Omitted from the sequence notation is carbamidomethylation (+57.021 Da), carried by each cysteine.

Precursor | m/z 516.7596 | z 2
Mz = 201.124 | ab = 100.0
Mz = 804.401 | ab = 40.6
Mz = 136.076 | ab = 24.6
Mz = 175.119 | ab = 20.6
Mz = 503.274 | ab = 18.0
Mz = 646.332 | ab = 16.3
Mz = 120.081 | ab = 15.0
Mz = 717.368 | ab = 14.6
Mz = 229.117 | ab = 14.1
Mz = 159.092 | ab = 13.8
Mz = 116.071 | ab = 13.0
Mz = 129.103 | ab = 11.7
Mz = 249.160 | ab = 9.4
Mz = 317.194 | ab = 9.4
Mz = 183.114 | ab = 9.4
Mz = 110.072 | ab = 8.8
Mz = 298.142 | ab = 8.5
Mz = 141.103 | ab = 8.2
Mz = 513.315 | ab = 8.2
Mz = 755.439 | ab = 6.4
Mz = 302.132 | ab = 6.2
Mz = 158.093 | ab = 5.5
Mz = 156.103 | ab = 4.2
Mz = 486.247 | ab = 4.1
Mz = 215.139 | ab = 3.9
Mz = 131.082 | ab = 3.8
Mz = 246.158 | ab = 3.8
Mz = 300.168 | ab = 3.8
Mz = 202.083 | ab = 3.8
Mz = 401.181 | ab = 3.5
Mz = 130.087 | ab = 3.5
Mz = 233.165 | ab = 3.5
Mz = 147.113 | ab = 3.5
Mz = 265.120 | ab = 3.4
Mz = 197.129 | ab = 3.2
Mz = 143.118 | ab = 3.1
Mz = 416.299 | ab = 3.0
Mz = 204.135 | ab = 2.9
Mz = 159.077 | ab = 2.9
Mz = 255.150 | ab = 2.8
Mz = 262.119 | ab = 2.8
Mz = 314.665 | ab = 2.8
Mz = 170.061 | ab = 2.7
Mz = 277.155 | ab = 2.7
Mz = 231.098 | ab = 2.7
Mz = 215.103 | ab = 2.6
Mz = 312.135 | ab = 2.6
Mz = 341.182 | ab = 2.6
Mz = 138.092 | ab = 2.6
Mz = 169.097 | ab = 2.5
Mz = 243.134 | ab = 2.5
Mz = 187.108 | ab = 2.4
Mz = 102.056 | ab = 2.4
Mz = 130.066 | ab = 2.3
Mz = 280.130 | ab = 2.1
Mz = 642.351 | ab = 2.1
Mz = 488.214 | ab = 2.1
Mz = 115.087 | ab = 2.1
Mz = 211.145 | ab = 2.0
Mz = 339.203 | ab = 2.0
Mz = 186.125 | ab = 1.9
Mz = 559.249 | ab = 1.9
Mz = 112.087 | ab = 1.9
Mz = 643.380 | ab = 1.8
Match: DLSAE[Methyl]WAAR
Estimated probability: 90%
Mods: methylation on E5
Elemental formula: C45H69N13O15
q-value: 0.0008
From protein: Citrate synthase, mitochondrial (cit-1, P34085)
Residues: 141-149
Organism: Neurospora crassa
Measured neutral mass: 1031.505 Da
Residues whose order the peaks leave open: D1-L2
Peak annotations:
ion	m/z
a2	201.124
y7	804.401
y1	175.119
y4	503.274
y5	646.332
y6	717.368
b2	229.117
imm(W)	159.092
y3	317.194
b3-H2O	298.142
y1-NH3	158.093
y4-NH3	486.247
internal-SA-CO	131.082
y2	246.158
y3-NH3	300.168
internal-AE[Methyl]W	401.181
internal-SA	159.077
y5-H2O++	314.665
internal-AE[Methyl]	215.103
internal-AE[Methyl]-CO	187.108
internal-SAE[Methyl]W	488.214
imm(R-NH3)	112.087

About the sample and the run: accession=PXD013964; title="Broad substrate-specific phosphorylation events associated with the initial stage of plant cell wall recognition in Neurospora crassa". The sample was taken from Neurospora crassa. Sample conditions: strain: FGSC 2489; genotype: wild type; medium: Vogel's salts, pre-grown on 2% sucrose; treatment: cellobiose; dose: 0.5%; time: 2 minute. Protease used: trypsin. The mass spectrometer used for acquisition was Q Exactive.